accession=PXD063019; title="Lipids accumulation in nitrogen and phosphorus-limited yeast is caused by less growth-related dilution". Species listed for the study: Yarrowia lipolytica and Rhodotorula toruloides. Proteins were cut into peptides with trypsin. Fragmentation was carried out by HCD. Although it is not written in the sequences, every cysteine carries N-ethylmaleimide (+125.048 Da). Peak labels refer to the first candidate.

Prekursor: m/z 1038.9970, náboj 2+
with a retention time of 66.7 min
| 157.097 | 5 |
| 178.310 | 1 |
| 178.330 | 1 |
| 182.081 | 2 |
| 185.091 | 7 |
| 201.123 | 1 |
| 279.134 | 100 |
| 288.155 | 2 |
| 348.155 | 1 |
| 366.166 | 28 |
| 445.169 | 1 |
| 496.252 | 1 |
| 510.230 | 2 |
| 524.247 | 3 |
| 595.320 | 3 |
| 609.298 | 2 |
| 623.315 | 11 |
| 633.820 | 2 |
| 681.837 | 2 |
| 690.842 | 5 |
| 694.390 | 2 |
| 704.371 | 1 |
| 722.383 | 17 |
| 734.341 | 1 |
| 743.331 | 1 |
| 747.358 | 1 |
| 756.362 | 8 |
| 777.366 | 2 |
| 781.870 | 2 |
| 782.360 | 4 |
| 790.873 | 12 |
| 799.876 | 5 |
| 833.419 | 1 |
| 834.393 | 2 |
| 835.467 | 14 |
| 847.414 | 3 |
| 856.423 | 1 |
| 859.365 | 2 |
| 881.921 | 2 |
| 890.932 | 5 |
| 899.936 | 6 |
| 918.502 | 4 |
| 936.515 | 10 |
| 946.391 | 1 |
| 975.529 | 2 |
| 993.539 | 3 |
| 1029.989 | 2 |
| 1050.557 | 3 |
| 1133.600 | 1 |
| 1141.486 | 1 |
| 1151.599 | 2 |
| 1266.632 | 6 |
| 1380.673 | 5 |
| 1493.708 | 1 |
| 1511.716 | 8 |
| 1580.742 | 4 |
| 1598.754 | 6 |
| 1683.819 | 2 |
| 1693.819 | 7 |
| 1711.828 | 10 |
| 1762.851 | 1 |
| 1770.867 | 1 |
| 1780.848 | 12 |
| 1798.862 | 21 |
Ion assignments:
182.08 → y1 +Y
279.13 → y2 +P
366.17 → y3 +S
1141.49 → y11
524.25 → b5
623.32 → b6 +V
722.38 → b7 +V
835.47 → b8 +L
936.52 → b9 +T
993.54 → b10 +G
1050.56 → b11 +G
1151.60 → b12 +T
1266.63 → b13 +D
633.82 → b13^2
1380.67 → b14 +N
690.84 → b14^2
1511.72 → b15 +M
756.36 → b15^2
1598.75 → b16 +S
799.88 → b16^2
1711.83 → b17 +L
856.42 → b17^2
1798.86 → b18 +S
899.94 → b18^2
348.16 → y3-H2O
704.37 → b7-H2O
918.50 → b9-H2O
975.53 → b10-H2O
1133.60 → b12-H2O
681.84 → b14-H2O^2
1493.71 → b15-H2O
747.36 → b15-H2O^2
1580.74 → b16-H2O
790.87 → b16-H2O^2
1693.82 → b17-H2O
847.41 → b17-H2O^2
1780.85 → b18-H2O
890.93 → b18-H2O^2
496.25 → a5
595.32 → a6
694.39 → a7
1770.87 → a18
1029.99 → parent-H2O^2
157.10 → internal SP-CO
185.09 → internal SP
201.12 → internal SL
288.16 → internal SLS
Plausible peptides:
  LGESHVVLTGGTDNMSLSPY	99%
PTMs: none; Formula: C89H141N23O32S; Calculated monoisotopic mass: 2075.9834 Da; Error: -1.9 ppm; Backbone bonds with an ion: 15 of 19; Neutral mass: 2075.979 Da; Stretches of unproven order: L1-H5